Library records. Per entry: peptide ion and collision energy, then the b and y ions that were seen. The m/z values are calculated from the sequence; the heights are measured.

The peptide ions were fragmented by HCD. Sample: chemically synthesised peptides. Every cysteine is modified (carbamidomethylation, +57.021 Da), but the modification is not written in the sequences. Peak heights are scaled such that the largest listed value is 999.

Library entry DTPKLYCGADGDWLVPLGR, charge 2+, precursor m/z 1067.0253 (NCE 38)
175.119 120 y1
217.082 30 b2
232.140 70 y2
345.224 30 y3
442.277 999 y4
541.346 170 y5
555.314 190 b5
654.430 80 y6
718.377 30 b6
840.509 689 y7
910.462 20 y16^2
955.536 30 y8
958.988 30 y17^2
1012.557 450 y9
1127.584 90 y10
1198.621 50 y11
1255.643 200 y12
1415.674 200 y13
1578.737 200 y14
1691.821 70 y15

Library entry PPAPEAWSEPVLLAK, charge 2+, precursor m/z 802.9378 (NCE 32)
147.113 390 y1
195.113 160 b2
218.150 450 y2
266.150 310 b3
331.234 230 y3
363.203 70 b4
444.318 170 y4
492.245 190 b5
563.282 110 b6
640.439 250 y6
670.366 350 y12^2
705.885 50 y13^2
749.362 130 b7
754.411 70 y14^2
769.482 50 y7
836.394 100 b8
856.514 190 y8
965.436 999 b9
1042.593 120 y9
1062.489 60 b10
1113.630 160 y10
1161.557 639 b11
1274.642 460 b12
1339.726 270 y12
1410.763 70 y13

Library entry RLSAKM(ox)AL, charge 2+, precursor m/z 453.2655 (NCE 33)
132.102 110 y1
203.139 170 y2
270.192 10 b2
278.682 30 b5^2
350.174 40 y3
352.200 160 b6^2
357.224 30 b3
387.718 170 b7^2
428.262 150 b4
556.357 999 b5
703.392 70 b6

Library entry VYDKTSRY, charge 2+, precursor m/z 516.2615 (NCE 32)
182.081 30 y1
263.139 90 b2
327.682 120 y5^2
378.166 50 b3
385.196 250 y6^2
425.214 90 y3
425.725 40 b7^2
466.727 659 y7^2
526.262 450 y4
654.357 440 y5
769.384 999 y6
932.447 280 y7

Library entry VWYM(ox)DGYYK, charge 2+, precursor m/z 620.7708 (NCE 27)
147.113 50 y1
286.155 450 b2
310.176 60 y2
449.218 30 b3
473.239 20 y3
478.197 70 y7^2
530.261 80 y4
571.237 200 y8^2
645.288 100 y5
792.323 190 y6
955.387 999 y7
1141.466 140 y8

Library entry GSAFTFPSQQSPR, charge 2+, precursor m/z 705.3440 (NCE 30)
175.119 50 y1
216.098 40 b3
272.172 20 y2
359.204 20 y3
363.166 20 b4
400.206 70 y7^2
464.214 20 b5
473.741 80 y8^2
487.262 20 y4
676.833 10 y12^2
702.353 50 y6
799.406 999 y7
946.474 310 y8
1047.522 300 y9
1194.590 10 y10

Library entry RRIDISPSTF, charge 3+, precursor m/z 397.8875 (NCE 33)
157.108 10 b2^2
166.086 639 y1
267.134 100 y2
271.164 999 b4^2
313.210 20 b2
327.706 170 b5^2
371.222 639 b6^2
419.748 100 b7^2
463.264 260 b8^2
513.788 30 b9^2
541.320 60 b4
654.405 20 b5
741.437 20 b6

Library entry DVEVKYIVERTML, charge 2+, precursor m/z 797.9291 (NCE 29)
132.102 200 y1
215.103 450 b2
344.145 999 b3
443.214 180 b4
520.291 170 y4
576.826 260 y9^2
616.338 120 b10^2
626.360 220 y10^2
649.334 190 y5
690.881 250 y11^2
732.382 549 b12^2
734.372 230 b6
740.416 170 y12^2
748.402 450 y6
847.456 90 b7
861.486 509 y7
1024.550 959 y8
1152.645 420 y9
1251.713 120 y10

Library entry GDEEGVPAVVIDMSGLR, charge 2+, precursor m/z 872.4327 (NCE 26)
302.098 30 b3
431.141 30 b4
488.162 50 b5
563.297 20 y5
579.321 90 y11^2
587.231 250 b6
678.324 30 y6
755.321 10 b8
791.408 50 y7
854.389 30 b9
890.476 90 y8
953.457 10 b10
989.545 30 y9
1060.582 10 y10
1157.635 999 y11
1256.703 10 y12
1313.725 30 y13

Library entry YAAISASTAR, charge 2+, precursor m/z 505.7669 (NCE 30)
175.119 70 y1
235.108 629 b2
246.156 10 y2
306.145 529 b3
347.204 20 y3
353.198 20 y7^2
419.229 20 b4
434.236 100 y4
505.273 260 y5
592.305 999 y6
705.389 330 y7
776.426 599 y8
847.463 150 y9